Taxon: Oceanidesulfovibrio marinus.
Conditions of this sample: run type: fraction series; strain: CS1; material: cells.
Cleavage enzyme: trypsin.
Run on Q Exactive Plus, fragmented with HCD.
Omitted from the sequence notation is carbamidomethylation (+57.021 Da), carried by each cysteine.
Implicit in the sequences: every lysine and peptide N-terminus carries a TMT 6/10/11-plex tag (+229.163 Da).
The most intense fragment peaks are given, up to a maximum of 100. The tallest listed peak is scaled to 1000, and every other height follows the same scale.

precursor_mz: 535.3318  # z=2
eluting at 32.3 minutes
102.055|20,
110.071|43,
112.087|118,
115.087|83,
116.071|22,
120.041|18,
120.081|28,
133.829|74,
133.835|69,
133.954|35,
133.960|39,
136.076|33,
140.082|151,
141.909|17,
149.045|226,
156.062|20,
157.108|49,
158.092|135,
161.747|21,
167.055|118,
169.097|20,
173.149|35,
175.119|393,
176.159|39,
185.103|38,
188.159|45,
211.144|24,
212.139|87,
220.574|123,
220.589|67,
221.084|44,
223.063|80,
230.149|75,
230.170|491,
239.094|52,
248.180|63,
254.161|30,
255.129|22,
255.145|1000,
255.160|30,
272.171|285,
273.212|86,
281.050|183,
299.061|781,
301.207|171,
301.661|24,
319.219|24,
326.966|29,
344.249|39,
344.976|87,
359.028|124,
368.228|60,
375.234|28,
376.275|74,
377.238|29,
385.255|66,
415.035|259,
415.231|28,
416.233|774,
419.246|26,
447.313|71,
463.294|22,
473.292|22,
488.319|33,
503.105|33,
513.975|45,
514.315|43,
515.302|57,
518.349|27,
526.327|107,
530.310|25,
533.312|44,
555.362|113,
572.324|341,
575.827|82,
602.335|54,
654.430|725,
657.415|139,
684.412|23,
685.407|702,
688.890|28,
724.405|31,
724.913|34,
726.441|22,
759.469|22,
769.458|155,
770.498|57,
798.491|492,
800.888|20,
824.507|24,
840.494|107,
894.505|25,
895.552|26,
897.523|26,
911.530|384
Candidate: ADVGLLPR
How sure: 99%
Could also be: nothing close
Modified residues: only the fixed ones; Molecular formula: C45[13C]4H85N12[15N]O13; Calculated monoisotopic mass: 1068.6494 Da; Precursor error: -0.4 ppm; Share of listed intensity explained: 58%; Backbone bonds with an ion: 7 of 7; Source protein: Polyribonucleotide nucleotidyltransferase (pnp, A0ABX6NLN8); Protein positions: 336-343; Residues whose order the peaks leave open: none
Fragment assignments: y1 (175.119) | y2 (272.171) | y3 (385.255) | y5 (555.362) | y6 (654.430) | y7 (769.458) | b1 (301.207) | b2 (416.233) | b3 (515.302) | b4 (572.324) | b5 (685.407) | b6 (798.491) | b7 (895.552) | y1-18 (157.108) | y1-17 (158.092) | y2-18 (254.161) | y2-17 (255.145) | y3-17 (368.228) | a1 (273.212) | a5 (657.415) | a6 (770.498) | prec-18^2+ (526.327) | LP internal (211.144) | imm. R-17 (112.087) | cleaved tag (230.170)